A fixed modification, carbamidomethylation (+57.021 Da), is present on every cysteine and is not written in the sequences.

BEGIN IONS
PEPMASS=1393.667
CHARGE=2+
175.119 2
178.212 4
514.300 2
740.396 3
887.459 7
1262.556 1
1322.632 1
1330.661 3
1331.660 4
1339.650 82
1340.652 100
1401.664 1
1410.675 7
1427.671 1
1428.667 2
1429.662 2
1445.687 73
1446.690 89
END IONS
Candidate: unknown

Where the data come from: Biological source: Borreliella burgdorferi. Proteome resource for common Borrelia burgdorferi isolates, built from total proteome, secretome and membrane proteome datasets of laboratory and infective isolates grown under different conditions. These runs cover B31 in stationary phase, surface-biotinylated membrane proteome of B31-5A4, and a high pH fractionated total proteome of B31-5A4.